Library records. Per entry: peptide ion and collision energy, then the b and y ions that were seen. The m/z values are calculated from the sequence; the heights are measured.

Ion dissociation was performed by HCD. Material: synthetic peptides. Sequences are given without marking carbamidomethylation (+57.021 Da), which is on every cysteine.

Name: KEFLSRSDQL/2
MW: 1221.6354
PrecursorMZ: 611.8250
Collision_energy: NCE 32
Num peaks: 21
132.102 3 y(1)+
258.145 10 b(2)+
260.160 3 y(2)+
375.187 1 y(3)+
405.213 7 b(3)+
424.735 1 b(7)++
462.219 1 y(4)+
482.248 15 b(8)++
483.256 1 y(8)++
518.297 3 b(4)+
546.278 12 b(9)++
605.329 1 b(5)+
618.321 5 y(5)+
705.353 35 y(6)+
761.430 3 b(6)+
818.437 34 y(7)+
848.462 1 b(7)+
963.489 15 b(8)+
965.505 100 y(8)+
1091.548 2 b(9)+
1094.548 66 y(9)+

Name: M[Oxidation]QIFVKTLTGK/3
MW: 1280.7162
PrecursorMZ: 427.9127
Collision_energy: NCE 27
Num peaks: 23
147.113 13 y(1)+
153.095 1 y(3)++
204.134 16 y(2)+
209.637 2 y(4)++
260.160 9 y(5)++
276.101 22 b(2)+
305.182 46 y(3)+
324.208 23 y(6)++
373.742 21 y(7)++
389.185 21 b(3)+
418.266 28 y(4)+
432.736 3 b(7)++
447.276 100 y(8)++
503.818 69 y(9)++
519.314 79 y(5)+
536.254 13 b(4)+
567.848 13 y(10)++
635.322 6 b(5)+
647.409 36 y(6)+
746.477 17 y(7)+
763.417 1 b(6)+
864.465 1 b(7)+
893.545 9 y(8)+

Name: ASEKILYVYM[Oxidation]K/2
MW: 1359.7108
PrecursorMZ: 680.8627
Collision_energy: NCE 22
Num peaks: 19
147.113 21 y(1)+
288.119 15 b(3)+
294.148 32 y(2)+
416.214 33 b(4)+
457.212 67 y(3)+
529.298 92 b(5)+
537.307 42 y(8)++
556.280 30 y(4)+
601.828 34 y(9)++
607.810 18 b(10)++
642.382 74 b(6)+
645.344 22 y(10)++
719.343 84 y(5)+
805.445 42 b(7)+
832.427 100 y(6)+
904.514 48 b(8)+
945.511 64 y(7)+
1067.577 30 b(9)+
1214.613 21 b(10)+

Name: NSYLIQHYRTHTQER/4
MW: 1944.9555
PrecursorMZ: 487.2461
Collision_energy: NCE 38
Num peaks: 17
175.119 57 y(1)+
202.082 9 b(2)+
304.162 6 y(2)+
409.871 19 y(9)+++
432.220 6 y(3)+
464.241 8 y(7)++
478.230 7 b(4)+
490.252 13 y(11)+++
527.946 14 y(12)+++
533.268 15 y(4)+
545.773 38 y(8)++
614.302 94 y(9)++
670.327 27 y(5)+
678.332 100 y(10)++
734.874 44 y(11)++
771.374 9 y(6)+
791.416 34 y(12)++

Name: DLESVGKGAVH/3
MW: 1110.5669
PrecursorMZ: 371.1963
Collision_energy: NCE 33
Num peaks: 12
156.077 100 y(1)+
229.118 2 b(2)+
255.145 3 y(2)+
284.664 4 y(6)++
326.182 2 y(3)+
334.198 2 y(7)++
377.714 4 y(8)++
383.204 6 y(4)+
442.235 2 y(9)++
511.299 2 y(5)+
568.320 7 y(6)+
667.389 1 y(7)+

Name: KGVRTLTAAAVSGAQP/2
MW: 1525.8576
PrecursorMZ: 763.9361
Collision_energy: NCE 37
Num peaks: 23
116.071 23 y(1)+
186.124 1 b(2)+
244.129 13 y(2)+
285.192 2 b(3)+
315.166 9 y(3)+
414.259 14 b(8)++
449.777 57 b(9)++
485.296 100 b(10)++
534.830 25 b(11)++
542.341 2 b(5)+
578.346 9 b(12)++
606.857 10 b(13)++
642.375 7 b(14)++
655.425 6 b(6)+
756.473 4 b(7)+
827.510 12 b(8)+
898.547 29 b(9)+
969.584 77 b(10)+
1068.652 28 b(11)+
1155.684 9 b(12)+
1212.706 16 b(13)+
1283.743 26 b(14)+
1411.802 5 b(15)+

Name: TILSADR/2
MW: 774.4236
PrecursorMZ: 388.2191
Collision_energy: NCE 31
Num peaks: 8
175.119 27 y(1)+
215.139 23 b(2)+
281.153 1 y(5)++
290.146 1 y(2)+
361.183 6 y(3)+
448.215 33 y(4)+
561.299 100 y(5)+
674.383 2 y(6)+

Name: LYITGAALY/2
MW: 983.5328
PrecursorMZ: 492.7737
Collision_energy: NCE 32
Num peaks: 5
182.081 80 y(1)+
295.165 19 y(2)+
690.382 100 b(7)+
803.466 16 b(8)+
871.456 2 y(8)+

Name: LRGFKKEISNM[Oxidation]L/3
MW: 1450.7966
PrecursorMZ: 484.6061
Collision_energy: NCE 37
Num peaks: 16
132.102 36 y(1)+
270.192 13 b(2)+
279.137 7 y(2)+
301.692 3 b(5)++
327.214 7 b(3)+
365.740 25 b(6)++
430.261 39 b(7)++
474.282 37 b(4)+
486.803 28 b(8)++
530.319 30 b(9)++
587.341 100 b(10)++
602.377 84 b(5)+
660.858 9 b(11)++
730.472 16 b(6)+
859.515 12 b(7)+
972.599 6 b(8)+

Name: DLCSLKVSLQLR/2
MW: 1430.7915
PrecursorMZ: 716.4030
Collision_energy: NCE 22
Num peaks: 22
175.119 14 y(1)+
229.118 7 b(2)+
288.203 7 y(2)+
389.149 23 b(3)+
416.262 11 y(3)+
422.274 3 y(7)++
476.181 16 b(4)+
522.332 12 y(9)++
529.346 10 y(4)+
589.265 18 b(5)+
602.348 76 y(10)++
616.378 63 y(5)+
658.890 100 y(11)++
715.446 57 y(6)+
816.428 30 b(7)+
843.541 49 y(7)+
903.460 6 b(8)+
1016.544 4 b(9)+
1043.657 20 y(9)+
1144.603 4 b(10)+
1203.688 5 y(10)+
1257.687 5 b(11)+

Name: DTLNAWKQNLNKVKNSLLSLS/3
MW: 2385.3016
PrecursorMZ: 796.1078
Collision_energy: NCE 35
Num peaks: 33
106.050 18 y(1)+
217.082 100 b(2)+
219.134 77 y(2)+
306.166 14 y(3)+
330.166 20 b(3)+
419.250 5 y(4)+
444.209 31 b(4)+
479.243 4 b(8)++
515.246 63 b(5)+
536.265 11 b(9)++
544.837 1 y(10)++
592.807 8 b(10)++
649.828 1 b(11)++
701.325 16 b(6)+
763.410 15 b(13)++
779.452 2 y(14)++
827.457 15 b(14)++
829.420 3 b(7)+
843.499 6 y(15)++
861.504 8 y(8)+
927.995 11 b(16)++
936.539 8 y(16)++
957.479 9 b(8)+
960.572 5 y(9)+
972.057 5 y(17)++
984.537 19 b(17)++
1029.079 8 y(18)++
1041.079 17 b(18)++
1071.522 11 b(9)+
1084.595 24 b(19)++
1085.621 17 y(19)++
1088.667 3 y(10)+
1184.606 2 b(10)+

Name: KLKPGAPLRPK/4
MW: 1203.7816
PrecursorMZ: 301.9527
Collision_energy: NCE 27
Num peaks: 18
147.113 4 y(1)+
204.139 6 y(5)+++
242.186 16 b(2)+
244.166 10 y(2)+
279.176 25 y(8)+++
298.200 43 b(6)++
305.705 79 y(5)++
321.875 5 y(9)+++
341.224 9 y(6)++
369.735 11 y(7)++
400.267 12 y(3)+
418.261 100 y(8)++
482.309 22 y(9)++
513.351 26 y(4)+
610.404 63 y(5)+
681.441 12 y(6)+
738.462 44 y(7)+
835.515 5 y(8)+